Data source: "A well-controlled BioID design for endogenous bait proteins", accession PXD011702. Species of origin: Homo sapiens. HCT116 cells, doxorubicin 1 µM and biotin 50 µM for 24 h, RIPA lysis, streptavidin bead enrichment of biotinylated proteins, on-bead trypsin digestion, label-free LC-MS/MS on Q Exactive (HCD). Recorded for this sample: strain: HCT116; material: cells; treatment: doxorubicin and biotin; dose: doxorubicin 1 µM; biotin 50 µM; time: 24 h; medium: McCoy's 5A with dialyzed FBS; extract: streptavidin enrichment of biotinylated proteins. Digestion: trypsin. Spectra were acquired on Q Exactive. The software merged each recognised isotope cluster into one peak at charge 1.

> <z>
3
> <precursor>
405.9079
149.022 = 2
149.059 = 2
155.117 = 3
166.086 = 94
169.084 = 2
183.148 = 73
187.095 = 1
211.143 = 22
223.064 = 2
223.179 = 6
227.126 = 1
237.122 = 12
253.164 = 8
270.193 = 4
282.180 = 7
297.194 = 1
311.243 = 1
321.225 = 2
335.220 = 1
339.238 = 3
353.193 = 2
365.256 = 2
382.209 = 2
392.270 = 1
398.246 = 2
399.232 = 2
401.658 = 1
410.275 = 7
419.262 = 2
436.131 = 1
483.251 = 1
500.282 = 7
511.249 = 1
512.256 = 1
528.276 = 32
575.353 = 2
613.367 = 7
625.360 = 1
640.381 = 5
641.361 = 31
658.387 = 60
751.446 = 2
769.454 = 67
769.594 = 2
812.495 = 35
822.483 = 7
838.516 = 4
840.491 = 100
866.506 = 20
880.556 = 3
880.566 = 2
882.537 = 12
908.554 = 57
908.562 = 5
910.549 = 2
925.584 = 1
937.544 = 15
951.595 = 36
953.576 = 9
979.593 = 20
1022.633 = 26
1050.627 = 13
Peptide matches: {"LREELKPIAF": "confident"}
Chemical formula: C57H94N14O15 | Calculated monoisotopic mass: 1214.7023 Da | Intensity explained: 48% | Backbone bonds with an ion: 8 of 9 | Organism: Homo sapiens | Observed mass: 1214.702 Da | Order not fixed by the main ion series: L1-R2
Identified fragments:
  166.086 y1
  237.122 y2
  253.164 b2-NH3
  270.193 b2
  282.180 int PIA
  339.238 int LKP
  382.209 b3-NH3
  399.232 b3
  410.275 int KPIA
  500.282 a4
  511.249 b4-NH3
  528.276 b4
  575.353 y5
  613.367 a5
  641.361 b5
  751.446 b6-H2O
  769.454 b6
  838.516 a7
  866.506 b7
  951.595 a8
  979.593 b8
  1022.633 a9
  1050.627 b9